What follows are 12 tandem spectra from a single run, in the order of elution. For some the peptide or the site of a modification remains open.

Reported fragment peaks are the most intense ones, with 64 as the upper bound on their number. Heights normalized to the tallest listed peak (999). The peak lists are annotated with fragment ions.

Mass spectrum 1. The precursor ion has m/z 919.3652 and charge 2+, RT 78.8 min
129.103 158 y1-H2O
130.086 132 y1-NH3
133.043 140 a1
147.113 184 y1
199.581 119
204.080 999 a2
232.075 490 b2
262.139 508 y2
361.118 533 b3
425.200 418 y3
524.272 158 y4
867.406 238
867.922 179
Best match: C[Carbamidomethyl]AEENC[Carbamidomethyl]FM[Oxidation]QQVYDK
Est. probability: 0.90
Stretches of unproven order: C1-A2, E4-Q10

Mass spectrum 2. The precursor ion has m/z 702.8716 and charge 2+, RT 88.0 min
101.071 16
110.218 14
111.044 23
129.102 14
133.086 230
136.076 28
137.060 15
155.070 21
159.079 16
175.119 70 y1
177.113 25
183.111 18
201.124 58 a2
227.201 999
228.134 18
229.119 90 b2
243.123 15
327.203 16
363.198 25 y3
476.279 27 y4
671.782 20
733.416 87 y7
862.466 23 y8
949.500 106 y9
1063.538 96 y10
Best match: LDINSETGVISTR
Est. probability: 0.99
Stretches of unproven order: L1-D2, T7-V9, S11-T12

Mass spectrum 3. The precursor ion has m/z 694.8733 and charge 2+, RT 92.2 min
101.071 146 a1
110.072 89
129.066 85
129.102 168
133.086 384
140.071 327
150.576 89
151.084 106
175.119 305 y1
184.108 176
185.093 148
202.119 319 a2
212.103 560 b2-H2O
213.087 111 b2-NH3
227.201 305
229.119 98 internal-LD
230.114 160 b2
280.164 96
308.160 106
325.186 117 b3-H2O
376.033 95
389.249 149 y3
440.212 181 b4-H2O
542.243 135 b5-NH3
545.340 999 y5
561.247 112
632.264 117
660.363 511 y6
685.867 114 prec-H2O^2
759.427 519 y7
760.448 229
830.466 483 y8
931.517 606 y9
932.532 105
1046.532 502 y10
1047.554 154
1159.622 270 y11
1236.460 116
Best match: QTLDTAVDGVTIR
Est. probability: 0.99
Stretches of unproven order: Q1-T2, G9-V10, T11-I12

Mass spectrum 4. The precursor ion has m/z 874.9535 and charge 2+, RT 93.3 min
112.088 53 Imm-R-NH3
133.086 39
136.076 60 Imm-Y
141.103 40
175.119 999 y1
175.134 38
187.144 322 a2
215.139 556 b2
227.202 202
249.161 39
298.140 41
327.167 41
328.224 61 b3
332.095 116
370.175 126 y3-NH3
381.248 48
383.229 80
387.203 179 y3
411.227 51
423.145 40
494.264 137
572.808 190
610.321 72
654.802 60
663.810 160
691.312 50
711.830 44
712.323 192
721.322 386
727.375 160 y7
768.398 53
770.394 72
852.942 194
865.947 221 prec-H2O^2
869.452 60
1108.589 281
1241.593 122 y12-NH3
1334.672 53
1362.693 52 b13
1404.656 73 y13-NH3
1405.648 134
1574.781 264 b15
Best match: TLIYSSSNRPSGVPDR
Est. probability: 0.60
Could also be: TIIYSSSNRPSGVPDR - 0.30
These differ only by I and L, which have the same mass.

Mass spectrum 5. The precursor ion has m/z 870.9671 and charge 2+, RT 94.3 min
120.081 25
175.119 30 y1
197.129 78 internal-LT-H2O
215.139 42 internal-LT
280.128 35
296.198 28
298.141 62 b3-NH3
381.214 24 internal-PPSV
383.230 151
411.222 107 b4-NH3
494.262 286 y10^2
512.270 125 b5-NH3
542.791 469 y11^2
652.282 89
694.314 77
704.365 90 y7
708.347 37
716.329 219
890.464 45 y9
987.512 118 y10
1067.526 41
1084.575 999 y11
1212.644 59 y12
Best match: QSVLTQPPSVSGSLGQR
Est. probability: 0.90
Stretches of unproven order: Q1-T5, S9-V10, S11-Q16

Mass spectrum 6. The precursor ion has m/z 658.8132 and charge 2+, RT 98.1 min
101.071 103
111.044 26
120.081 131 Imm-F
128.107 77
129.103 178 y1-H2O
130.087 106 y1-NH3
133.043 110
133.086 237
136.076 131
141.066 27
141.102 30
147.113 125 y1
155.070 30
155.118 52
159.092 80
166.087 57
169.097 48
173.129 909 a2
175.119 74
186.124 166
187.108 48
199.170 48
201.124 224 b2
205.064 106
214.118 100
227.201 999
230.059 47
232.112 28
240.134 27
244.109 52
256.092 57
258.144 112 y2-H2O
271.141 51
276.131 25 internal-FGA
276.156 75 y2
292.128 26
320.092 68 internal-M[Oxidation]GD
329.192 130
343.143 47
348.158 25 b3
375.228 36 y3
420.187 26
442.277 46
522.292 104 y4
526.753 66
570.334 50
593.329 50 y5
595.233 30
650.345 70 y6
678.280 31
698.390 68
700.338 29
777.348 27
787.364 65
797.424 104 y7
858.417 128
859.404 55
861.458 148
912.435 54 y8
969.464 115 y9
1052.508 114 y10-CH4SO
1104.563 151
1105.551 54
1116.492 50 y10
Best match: TVM[Oxidation]GDFGAFVEK
Est. probability: 0.99
Stretches of unproven order: T1-V2

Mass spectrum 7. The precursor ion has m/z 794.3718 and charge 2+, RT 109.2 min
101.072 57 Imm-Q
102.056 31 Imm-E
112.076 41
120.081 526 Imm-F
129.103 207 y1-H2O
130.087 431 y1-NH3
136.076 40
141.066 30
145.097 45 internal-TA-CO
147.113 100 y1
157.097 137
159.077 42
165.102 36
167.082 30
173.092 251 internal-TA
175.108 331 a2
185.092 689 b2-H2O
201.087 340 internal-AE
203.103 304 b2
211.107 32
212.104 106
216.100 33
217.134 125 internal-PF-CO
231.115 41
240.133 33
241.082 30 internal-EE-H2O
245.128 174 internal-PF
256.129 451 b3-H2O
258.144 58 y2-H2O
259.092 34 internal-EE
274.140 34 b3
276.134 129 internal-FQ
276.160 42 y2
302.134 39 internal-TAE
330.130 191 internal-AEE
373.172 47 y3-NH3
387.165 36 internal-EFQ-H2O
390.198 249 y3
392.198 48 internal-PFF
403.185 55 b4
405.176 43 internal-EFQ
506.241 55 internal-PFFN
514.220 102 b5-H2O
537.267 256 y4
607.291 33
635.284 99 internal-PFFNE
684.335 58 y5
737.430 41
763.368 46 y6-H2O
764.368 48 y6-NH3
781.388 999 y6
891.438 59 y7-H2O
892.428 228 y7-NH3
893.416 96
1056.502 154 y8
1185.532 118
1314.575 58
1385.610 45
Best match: TTAEEFQPFFNEK
Est. probability: 0.99
Stretches of unproven order: F6-Q7

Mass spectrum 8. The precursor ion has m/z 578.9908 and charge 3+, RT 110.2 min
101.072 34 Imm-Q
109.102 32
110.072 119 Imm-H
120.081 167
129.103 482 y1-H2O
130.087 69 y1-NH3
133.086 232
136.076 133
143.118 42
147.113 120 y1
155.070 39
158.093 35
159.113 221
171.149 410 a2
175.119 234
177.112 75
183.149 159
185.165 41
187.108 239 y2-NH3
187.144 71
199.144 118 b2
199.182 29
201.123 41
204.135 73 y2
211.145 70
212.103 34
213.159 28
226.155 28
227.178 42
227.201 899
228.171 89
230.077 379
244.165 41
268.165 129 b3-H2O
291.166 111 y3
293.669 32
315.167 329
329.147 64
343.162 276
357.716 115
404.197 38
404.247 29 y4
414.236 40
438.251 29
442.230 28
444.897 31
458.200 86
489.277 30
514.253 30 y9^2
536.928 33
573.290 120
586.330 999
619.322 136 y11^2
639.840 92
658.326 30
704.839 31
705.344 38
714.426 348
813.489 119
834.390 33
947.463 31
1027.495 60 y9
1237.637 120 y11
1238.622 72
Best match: VVSVLPIGHQDWLSGK
Est. probability: 0.99
Stretches of unproven order: S3-L5, P6-I7, G8-W12

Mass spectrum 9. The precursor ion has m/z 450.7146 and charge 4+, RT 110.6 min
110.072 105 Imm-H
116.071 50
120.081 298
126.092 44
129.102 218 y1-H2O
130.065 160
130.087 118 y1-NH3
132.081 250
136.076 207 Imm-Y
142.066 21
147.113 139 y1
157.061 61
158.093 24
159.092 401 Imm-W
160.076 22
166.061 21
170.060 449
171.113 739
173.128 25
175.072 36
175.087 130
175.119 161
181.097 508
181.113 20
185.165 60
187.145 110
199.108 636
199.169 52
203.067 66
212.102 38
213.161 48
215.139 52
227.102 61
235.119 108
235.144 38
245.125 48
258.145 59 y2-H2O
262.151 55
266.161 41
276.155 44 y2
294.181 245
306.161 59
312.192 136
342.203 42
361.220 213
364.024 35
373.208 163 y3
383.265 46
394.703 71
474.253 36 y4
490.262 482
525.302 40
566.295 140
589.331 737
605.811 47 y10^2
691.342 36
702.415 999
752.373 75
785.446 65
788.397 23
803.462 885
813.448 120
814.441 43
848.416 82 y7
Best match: WSDNSPHKPNYTPEK
Est. probability: 0.90
Stretches of unproven order: W1-S5, P6-K8, P9-Y11

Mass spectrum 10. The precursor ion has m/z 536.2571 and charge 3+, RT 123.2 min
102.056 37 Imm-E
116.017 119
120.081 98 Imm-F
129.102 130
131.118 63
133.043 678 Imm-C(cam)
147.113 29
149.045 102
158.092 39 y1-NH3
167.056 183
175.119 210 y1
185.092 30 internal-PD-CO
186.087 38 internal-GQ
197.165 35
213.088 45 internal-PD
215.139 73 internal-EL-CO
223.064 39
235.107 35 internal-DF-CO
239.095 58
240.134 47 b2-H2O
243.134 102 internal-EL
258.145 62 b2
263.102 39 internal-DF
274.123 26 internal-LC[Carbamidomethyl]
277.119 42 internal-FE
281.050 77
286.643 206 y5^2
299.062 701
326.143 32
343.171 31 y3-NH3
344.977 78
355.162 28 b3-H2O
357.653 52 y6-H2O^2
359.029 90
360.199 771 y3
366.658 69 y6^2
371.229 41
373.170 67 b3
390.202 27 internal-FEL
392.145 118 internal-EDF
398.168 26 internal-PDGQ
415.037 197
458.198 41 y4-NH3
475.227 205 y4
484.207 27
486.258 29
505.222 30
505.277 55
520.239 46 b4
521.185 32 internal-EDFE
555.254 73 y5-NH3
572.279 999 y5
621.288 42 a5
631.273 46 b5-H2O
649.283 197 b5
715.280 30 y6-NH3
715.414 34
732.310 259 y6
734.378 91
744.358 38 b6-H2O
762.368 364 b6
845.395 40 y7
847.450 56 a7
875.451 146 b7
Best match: KEDFELLC[Carbamidomethyl]PDGQR
Est. probability: 0.99
Stretches of unproven order: K1-E2, G11-Q12

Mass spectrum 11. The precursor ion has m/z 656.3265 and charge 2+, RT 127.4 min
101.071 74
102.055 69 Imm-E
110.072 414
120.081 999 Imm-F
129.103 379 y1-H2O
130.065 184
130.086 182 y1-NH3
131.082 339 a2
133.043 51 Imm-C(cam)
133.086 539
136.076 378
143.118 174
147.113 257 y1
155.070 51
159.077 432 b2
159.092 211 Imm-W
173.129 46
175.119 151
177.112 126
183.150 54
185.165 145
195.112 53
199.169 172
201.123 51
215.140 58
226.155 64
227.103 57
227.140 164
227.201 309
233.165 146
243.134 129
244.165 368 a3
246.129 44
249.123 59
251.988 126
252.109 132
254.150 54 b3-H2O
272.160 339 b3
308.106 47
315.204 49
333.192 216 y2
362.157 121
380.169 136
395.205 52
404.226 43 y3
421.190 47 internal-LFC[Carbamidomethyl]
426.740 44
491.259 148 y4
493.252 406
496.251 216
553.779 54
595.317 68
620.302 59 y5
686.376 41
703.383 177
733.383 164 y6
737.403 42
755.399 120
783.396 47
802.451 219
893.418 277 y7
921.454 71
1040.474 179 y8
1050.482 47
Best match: SALFC[Carbamidomethyl]LESAWK
Est. probability: 0.99
Stretches of unproven order: S1-A2

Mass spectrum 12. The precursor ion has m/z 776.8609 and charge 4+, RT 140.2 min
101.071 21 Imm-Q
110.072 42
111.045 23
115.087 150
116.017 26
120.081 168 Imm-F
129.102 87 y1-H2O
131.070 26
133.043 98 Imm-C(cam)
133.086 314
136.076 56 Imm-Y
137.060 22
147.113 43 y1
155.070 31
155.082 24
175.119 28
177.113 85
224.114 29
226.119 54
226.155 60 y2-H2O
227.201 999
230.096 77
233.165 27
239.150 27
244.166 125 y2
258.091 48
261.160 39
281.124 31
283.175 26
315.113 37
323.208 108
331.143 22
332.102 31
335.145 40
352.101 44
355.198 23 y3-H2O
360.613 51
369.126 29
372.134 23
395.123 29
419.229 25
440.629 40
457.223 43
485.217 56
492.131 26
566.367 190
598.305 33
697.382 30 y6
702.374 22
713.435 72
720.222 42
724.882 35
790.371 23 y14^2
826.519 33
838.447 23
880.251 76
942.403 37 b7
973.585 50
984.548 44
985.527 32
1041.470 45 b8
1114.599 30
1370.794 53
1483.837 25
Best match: KLFDYC[Carbamidomethyl]DVPQC[Carbamidomethyl]VSTSFDC[Carbamidomethyl]GKPQVEPK
Est. probability: 0.60
Could also be: another sequence or form - 0.40

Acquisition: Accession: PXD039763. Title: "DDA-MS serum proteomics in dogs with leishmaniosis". Sample origin: Canis lupus familiaris. Sample conditions: material: serum; extract: SCX elution 100 mM NH4HCO3. Proteolysis: trypsin. The instrument in this experiment was Q Exactive.